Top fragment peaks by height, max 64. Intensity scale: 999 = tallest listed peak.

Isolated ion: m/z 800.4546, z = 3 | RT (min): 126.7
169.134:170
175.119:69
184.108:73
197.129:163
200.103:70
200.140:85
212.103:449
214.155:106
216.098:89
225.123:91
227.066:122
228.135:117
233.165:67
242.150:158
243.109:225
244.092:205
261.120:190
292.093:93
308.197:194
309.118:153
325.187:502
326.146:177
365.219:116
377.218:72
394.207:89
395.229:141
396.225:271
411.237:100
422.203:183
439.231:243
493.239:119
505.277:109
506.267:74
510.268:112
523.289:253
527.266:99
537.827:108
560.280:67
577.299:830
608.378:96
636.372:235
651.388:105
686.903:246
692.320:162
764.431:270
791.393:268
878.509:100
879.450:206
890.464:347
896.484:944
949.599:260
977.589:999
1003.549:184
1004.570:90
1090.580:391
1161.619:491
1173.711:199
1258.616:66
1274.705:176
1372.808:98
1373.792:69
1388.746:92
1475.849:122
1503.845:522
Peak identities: y2-H2O (243.109) | y2-NH3 (244.092) | y2 (261.120) | internal-PPL (308.197) | internal-PVQ (325.187) | internal-PPLS (395.229) | internal-PVQA (396.225) | internal-PQGGV (439.231) | internal-PPLSQ (523.289) | internal-PVQAM (527.266) | b11²⁺ (537.827) | internal-PPLSQL (636.372) | b13²⁺ (651.388) | b14²⁺ (686.903) | y8-NH3 (879.450) | y8 (896.484) | a10 (949.599) | b10 (977.589) | b20-H2O²⁺ (1004.570) | b12 (1173.711) | b14 (1372.808) | a15 (1475.849) | b15 (1503.845)
Suggested sequence: GLLVRPQGGVPVQAMPPLSQLQN
Certainty: 90%
Next best: n/a
PTMs: none
Elemental formula: C106H179N31O30S
Monoisotopic mass: 2398.3155 Da
Precursor error: +11.0 ppm
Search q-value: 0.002
Precursor neutral mass: 2398.342 Da
Peptide ends: one end was not made by the enzyme
Order not shown by the fragments: G1-V10, P16-L21, Q22-N23

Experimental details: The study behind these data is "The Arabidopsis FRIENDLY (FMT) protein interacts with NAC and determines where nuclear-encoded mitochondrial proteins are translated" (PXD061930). Sample organism: Arabidopsis thaliana. Sample details: material: seedlings; time: 8 days growth, 6 h biotin labelling; medium: liquid medium; extract: streptavidin-purified biotinylated proteins, on-bead trypsin digest. The digest was prepared with trypsin. Acquisition instrument: Q Exactive Plus.